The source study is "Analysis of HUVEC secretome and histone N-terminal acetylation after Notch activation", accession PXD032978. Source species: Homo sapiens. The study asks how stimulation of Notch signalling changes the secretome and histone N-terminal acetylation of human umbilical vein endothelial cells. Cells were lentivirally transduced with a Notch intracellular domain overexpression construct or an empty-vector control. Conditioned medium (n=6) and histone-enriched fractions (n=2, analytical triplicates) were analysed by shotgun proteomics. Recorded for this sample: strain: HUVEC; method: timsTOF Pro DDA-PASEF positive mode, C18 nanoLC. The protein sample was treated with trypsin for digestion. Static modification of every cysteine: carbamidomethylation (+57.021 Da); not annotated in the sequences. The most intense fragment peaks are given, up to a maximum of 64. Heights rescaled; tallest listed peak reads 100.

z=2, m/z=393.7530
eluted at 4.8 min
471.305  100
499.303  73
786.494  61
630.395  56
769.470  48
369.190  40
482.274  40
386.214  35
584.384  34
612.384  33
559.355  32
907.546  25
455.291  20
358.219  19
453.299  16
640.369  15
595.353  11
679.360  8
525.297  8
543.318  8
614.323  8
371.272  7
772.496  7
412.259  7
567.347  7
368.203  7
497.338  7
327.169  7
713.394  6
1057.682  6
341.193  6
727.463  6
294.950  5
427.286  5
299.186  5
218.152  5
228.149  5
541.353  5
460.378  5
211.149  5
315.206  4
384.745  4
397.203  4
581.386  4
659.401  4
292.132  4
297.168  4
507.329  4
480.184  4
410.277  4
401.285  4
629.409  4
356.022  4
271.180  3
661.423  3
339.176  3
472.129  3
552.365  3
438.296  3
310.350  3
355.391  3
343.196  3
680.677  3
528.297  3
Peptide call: RASAILR [80%]; alternatively none of these [20%]
Neutral mass: 785.491 Da
Matched peaks:
b(2)	228.15
y(2)-17	271.18
b(3)-18	297.17
ASAI internal	343.20
a(4)	358.22
b(4)-18	368.20
b(4)-17	369.19
prec-18(2+)	384.75
b(4)	386.21
y(3)	401.29
y(4)-17	455.29
a(5)	471.31
b(5)-17	482.27
b(5)	499.30
y(5)-18	541.35
y(5)	559.36
b(6)-17	595.35
b(6)	612.38
y(6)	630.40
prec	786.49